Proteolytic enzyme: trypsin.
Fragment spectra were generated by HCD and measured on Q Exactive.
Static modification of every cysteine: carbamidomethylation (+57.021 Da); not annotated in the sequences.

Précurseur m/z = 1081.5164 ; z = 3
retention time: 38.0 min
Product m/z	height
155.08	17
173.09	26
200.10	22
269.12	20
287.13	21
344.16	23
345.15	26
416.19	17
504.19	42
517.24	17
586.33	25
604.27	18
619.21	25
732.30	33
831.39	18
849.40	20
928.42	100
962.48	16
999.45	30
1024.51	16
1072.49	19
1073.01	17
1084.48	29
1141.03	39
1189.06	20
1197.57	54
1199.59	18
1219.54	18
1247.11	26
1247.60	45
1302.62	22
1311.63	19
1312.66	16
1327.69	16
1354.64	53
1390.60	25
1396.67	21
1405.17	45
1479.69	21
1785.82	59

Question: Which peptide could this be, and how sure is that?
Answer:
#1 GAASFTSQVIIMNHPGQIGNGYAPVLDCHTS (confidence 99%)

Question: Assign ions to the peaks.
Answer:
* 155.08 = int. PG
* 200.10 = b3
* 269.12 = b4-H2O
* 287.13 = b4
* 344.16 = y3
* 416.19 = y7 2+
* 504.19 = y4
* 517.24 = b6-H2O
* 604.27 = b7-H2O
* 619.21 = y5
* 732.30 = y6
* 831.39 = b9-H2O
* 849.40 = b9
* 928.42 = y8
* 962.48 = b10
* 999.45 = y9
* 1084.48 = y20 2+
* 1141.03 = y21 2+
* 1189.06 = y22-NH3 2+
* 1197.57 = y22 2+
* 1219.54 = y11
* 1247.11 = y23 2+
* 1247.60 = b25-NH3 2+
* 1302.62 = y24-NH3 2+
* 1312.66 = b26 2+
* 1354.64 = y25 2+
* 1390.60 = y13
* 1396.67 = y26-NH3 2+
* 1405.17 = y26 2+
* 1785.82 = y17

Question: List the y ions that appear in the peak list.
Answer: y3, y4, y5, y6, y7, y8, y9, y11, y13, y17, y20, y21, y22, y23, y25 and y26.

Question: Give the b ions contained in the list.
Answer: b3, b4, b9, b10 and b26.